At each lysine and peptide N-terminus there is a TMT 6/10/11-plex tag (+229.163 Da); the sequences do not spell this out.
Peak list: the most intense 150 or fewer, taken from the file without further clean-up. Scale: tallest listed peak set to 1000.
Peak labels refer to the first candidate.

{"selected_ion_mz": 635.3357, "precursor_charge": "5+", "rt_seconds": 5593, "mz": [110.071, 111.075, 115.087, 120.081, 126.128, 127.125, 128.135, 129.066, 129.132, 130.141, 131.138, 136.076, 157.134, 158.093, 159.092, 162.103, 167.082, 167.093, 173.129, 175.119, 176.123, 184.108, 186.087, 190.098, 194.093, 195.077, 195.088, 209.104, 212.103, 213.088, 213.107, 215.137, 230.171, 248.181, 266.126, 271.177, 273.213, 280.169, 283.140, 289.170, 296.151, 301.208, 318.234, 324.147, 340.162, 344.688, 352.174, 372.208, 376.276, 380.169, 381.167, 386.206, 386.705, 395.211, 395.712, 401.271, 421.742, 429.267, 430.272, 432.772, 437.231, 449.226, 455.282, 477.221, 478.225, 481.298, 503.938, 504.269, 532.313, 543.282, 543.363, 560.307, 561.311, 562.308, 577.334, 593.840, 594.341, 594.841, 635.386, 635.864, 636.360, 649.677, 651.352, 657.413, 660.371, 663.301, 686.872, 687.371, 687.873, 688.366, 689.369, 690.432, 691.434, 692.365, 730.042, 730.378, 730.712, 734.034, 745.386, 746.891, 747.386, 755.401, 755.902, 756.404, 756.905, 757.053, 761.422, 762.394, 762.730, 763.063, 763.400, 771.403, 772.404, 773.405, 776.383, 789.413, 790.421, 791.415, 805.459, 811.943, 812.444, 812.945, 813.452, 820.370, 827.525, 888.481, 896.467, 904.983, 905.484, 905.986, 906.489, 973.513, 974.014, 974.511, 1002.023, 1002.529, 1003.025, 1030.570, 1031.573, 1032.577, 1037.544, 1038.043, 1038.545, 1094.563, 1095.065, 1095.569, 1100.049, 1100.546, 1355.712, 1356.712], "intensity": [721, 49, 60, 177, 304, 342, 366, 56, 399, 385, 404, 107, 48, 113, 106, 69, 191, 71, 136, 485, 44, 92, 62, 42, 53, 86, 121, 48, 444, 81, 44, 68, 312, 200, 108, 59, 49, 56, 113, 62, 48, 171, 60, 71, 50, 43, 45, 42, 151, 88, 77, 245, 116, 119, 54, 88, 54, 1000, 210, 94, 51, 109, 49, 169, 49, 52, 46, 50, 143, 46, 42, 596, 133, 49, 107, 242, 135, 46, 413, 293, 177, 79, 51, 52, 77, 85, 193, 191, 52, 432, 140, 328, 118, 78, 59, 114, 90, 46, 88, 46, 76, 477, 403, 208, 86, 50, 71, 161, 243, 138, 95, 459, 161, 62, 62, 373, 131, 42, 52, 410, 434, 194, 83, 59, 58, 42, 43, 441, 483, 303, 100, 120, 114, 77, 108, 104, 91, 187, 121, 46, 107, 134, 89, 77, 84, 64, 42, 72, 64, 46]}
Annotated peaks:
110.071 → imm H
111.075 → imm H+i
120.081 → imm F
126.128 → reporter
127.125 → reporter
128.135 → reporter
129.066 → int(AG)
129.132 → reporter
130.141 → reporter
131.138 → reporter
158.093 → y1-NH3
159.092 → imm W
167.093 → int(GH-CO)
175.119 → y1
176.123 → y1+i
184.108 → int(PN-CO)
186.087 → int(NA)
195.088 → int(GH)
209.104 → int(HA)
212.103 → int(PN)
213.107 → int(PN)+i
230.171 → whole tag
266.126 → int(AGH)
271.177 → y2-NH3
273.213 → a1
283.140 → int(PNA)
296.151 → int(HW-CO)
301.208 → b1
324.147 → int(HW)
340.162 → int(PNAG)
380.169 → int(NAGH)
381.167 → int(GHW)
401.271 → a2
429.267 → b2
430.272 → b2+i
437.231 → int(HWI)
477.221 → int(PNAGH)
478.225 → int(PNAGH)+i
503.938 → y13³⁺
504.269 → y13³⁺+i
532.313 → a3
543.282 → b3-NH3
543.363 → y5
560.307 → b3
561.311 → b3+i
593.840 → y10²⁺
594.341 → y10²⁺+i
594.841 → y10²⁺+2i
651.352 → y11²⁺
660.371 → a4
663.301 → int(PNAGHW)
686.872 → y12²⁺
687.371 → y12²⁺+i
687.873 → y12²⁺+2i
688.366 → b4
689.369 → b4+i
690.432 → y6
691.434 → y6+i
730.042 → y19³⁺
730.378 → y19³⁺+i
730.712 → y19³⁺+2i
746.891 → y13-NH3²⁺
747.386 → b18³⁺
755.401 → y13²⁺
755.902 → y13²⁺+i
756.404 → y13²⁺+2i
756.905 → y13²⁺+3i
761.422 → a5
762.394 → y20³⁺
762.730 → y20³⁺+i
763.063 → y20³⁺+2i
763.400 → y20³⁺+3i
771.403 → b5-H2O
772.404 → b5-H2O+i
773.405 → b5-H2O+2i
789.413 → b5
790.421 → b5+i
805.459 → y7
811.943 → y14²⁺
812.444 → y14²⁺+i
812.945 → y14²⁺+2i
813.452 → y14²⁺+3i
888.481 → b6
896.467 → y15-NH3²⁺
904.983 → y15²⁺
905.484 → y15²⁺+i
905.986 → y15²⁺+2i
906.489 → y15²⁺+3i
973.513 → y16²⁺
974.014 → y16²⁺+i
974.511 → y16²⁺+2i
1002.023 → y17²⁺
1002.529 → y17²⁺+i
1003.025 → y17²⁺+2i
1030.570 → y9
1031.573 → y9+i
1032.577 → y9+2i
1037.544 → y18²⁺
1038.043 → y18²⁺+i
1038.545 → y18²⁺+2i
1094.563 → y19²⁺
1095.065 → y19²⁺+i
1095.569 → y19²⁺+2i
1355.712 → y12-NH3
1356.712 → y12-NH3+i
Peptide: AQMQTVPNAGHWIHADRPQDFIAAIR
Assignment confidence: secure, 99%
Other contenders: -
Formula: C138[13C]4H219N42[15N]O38S; Monoisotopic mass: 3171.6351 Da; Backbone bonds with an ion: 22 of 25; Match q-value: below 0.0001; Source protein: sn-1-specific diacylglycerol lipase ABHD11 (ABHD11, Q8NFV4); Location: 277-302; Precursor neutral mass: 3171.642 Da; Order not fixed by the main ion series: I22-I25

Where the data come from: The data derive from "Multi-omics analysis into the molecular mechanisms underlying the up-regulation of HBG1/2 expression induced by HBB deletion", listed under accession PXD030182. Taxonomy: Homo sapiens. Conditions of this sample: strain: HUDEP2; material: cells; mixed conditions: wild type and HBB knockout. Proteolytic enzyme: trypsin. The measurements used LTQ Orbitrap as the mass spectrometer and HCD for fragmentation.